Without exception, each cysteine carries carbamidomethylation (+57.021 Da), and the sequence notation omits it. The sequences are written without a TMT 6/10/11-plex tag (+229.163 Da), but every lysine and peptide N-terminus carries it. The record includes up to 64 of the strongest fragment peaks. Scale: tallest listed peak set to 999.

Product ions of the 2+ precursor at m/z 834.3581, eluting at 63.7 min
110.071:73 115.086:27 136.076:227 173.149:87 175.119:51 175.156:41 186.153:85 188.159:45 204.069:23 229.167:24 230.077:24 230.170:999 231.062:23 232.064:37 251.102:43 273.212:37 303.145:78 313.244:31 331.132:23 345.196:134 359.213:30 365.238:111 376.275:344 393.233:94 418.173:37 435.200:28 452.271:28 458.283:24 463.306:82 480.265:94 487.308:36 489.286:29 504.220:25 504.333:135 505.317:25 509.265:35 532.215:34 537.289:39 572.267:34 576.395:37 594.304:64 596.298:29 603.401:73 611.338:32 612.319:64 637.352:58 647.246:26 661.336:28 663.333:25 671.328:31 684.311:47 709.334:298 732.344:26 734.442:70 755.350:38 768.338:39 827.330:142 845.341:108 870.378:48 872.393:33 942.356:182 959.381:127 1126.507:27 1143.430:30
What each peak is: 136.08 [imm(Y)], 230.08 [y2-H2O], 230.17 [cleaved tag], 231.06 [y2-NH3], 365.24 [a1], 393.23 [b1], 435.20 [N[Deamidated]YR internal], 452.27 [a2], 480.27 [b2], 537.29 [b3], 572.27 [b8++], 594.30 [b4], 709.33 [b5], 768.34 [b11++], 872.39 [b6], 942.36 [y7-NH3], 959.38 [y7], 1126.51 [b8-NH3]
Sequence: YSGGN[Deamidated]YRDNYDN (confident)
Modifications: deamidation on N5
Formula: C68[13C]4H99N18[15N]O27
Theoretical neutral mass: 1666.7062 Da
Error: -2.7 ppm
Matched intensity: 49%
Bonds covered: 8 of 11
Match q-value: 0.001
Protein: RNA-binding protein 3 (RBM3, P98179)
Neutral mass: 1666.702 Da
Order not fixed by the main ion series: R7-D8, N9-D11

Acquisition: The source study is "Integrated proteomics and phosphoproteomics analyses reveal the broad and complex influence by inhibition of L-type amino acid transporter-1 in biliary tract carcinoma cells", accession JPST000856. This one is from Homo sapiens. Sample conditions: strain: KKU-055; material: biliary tract cancer cells; extract: whole proteome. Proteins were proteolysed with trypsin. The data come from Q Exactive.